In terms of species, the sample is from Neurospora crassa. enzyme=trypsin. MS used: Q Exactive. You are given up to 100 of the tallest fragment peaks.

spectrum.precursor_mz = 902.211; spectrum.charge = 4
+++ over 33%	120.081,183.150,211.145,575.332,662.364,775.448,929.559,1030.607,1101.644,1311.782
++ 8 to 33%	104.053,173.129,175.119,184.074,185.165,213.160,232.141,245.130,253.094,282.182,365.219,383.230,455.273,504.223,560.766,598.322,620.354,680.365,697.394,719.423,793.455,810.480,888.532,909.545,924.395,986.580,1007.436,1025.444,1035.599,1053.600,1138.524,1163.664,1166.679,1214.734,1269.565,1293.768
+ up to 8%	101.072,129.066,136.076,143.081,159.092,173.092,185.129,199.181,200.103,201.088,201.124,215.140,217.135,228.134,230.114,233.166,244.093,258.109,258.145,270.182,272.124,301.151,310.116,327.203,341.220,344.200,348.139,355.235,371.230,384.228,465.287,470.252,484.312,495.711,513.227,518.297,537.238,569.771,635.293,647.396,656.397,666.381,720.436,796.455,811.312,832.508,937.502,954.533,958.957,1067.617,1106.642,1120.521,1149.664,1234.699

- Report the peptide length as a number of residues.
  It has 34 residues.

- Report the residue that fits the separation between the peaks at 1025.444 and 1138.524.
  For a gap of 113.080, the match is leucine or isoleucine (L/I), with residue mass 113.084.

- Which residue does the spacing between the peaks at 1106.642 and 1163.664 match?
  The spacing comes out at 57.022. That corresponds to glycine (G), residue mass 57.021.

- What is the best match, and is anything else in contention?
  #1 DHGINC[Carbamidomethyl]NLTLMFSLTQAIAAAEAGAFLISPFVGR (confidence 99%)

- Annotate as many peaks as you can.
  101.072 immonium Q, 104.053 immonium M, 120.081 immonium F, 175.119 y1, 200.103 internal-AGA, 232.141 y2, 253.094 b2, 258.109 internal-EAG, 272.124 internal-AAE, 301.151 internal-TQA, 310.116 b3, 327.203 internal-AIAA, 344.200 internal-PFV, 384.228 internal-QAIA, 504.223 b9-H2O^2, 513.227 b9^2, 518.297 y9^2, 537.238 b5, 560.766 b10-H2O^2, 569.771 b10^2, 575.332 y5, 635.293 b11^2, 662.364 y6, 775.448 y7, 811.312 b7, 888.532 y8, 924.395 b8, 958.957 b17^2, 1007.436 b9-H2O, 1025.444 b9, 1035.599 y9, 1106.642 y10, 1120.521 b10-H2O, 1138.524 b10, 1163.664 y11, 1234.699 y12, 1269.565 b11

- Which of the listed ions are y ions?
  y1, y2, y5, y6, y7, y8, y9, y10, y11 and y12.

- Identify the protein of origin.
  Transaldolase (NCU02136, Q7SE40), residues 150 to 183.

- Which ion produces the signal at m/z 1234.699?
  m/z 1234.699 = y12; the last 12 residues (AGAFLISPFVGR), charge 1+.

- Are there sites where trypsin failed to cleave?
  Missed cleavages: none.